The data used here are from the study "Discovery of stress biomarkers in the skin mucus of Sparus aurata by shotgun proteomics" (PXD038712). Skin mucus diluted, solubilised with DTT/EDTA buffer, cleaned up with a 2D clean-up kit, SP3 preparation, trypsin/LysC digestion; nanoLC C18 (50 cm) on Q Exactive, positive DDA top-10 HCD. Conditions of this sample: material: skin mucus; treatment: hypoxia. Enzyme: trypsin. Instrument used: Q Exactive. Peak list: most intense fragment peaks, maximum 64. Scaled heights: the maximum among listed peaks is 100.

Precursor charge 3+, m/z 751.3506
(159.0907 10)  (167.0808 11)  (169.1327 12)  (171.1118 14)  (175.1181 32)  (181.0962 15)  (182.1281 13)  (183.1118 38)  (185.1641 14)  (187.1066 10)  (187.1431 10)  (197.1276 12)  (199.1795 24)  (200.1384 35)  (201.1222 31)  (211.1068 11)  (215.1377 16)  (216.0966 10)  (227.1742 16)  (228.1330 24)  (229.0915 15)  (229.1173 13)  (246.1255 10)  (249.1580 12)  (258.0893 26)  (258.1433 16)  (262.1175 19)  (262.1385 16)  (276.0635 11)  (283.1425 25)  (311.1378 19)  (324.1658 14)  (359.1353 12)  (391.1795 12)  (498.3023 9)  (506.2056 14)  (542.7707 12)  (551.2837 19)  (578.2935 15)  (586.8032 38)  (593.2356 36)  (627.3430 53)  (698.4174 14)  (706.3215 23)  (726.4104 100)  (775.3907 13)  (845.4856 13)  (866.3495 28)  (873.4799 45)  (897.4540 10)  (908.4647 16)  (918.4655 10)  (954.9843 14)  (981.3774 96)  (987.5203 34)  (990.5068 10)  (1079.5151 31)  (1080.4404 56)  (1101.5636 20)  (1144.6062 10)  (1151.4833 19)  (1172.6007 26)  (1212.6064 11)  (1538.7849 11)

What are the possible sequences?
RLVEEVFNNAVDC[Carbamidomethyl]LSDEDK, probable

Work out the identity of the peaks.
- 171.11: int. AV
- 183.11: int. LS-H2O
- 201.12: int. LS
- 211.11: int. VE-H2O
- 229.09: int. NN
- 229.12: int. VE
- 262.12: int. FN
- 262.14: y2
- 276.06: int. DC[Carbamidomethyl]
- 391.18: y3
- 498.30: b4
- 506.21: y4
- 542.77: b9-NH3++
- 551.28: b9++
- 578.29: b10-NH3++
- 586.80: b10++
- 593.24: y5
- 627.34: b5
- 698.42: a6
- 706.32: y6
- 726.41: b6
- 845.49: a7
- 866.35: y7
- 873.48: b7
- 981.38: y8
- 987.52: b8
- 1080.44: y9
- 1101.56: b9
- 1144.61: a10
- 1151.48: y10
- 1172.60: b10

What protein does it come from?
Exosome RNA helicase MTR4 (MTREX, A0A671V4T6), residues 413 to 431.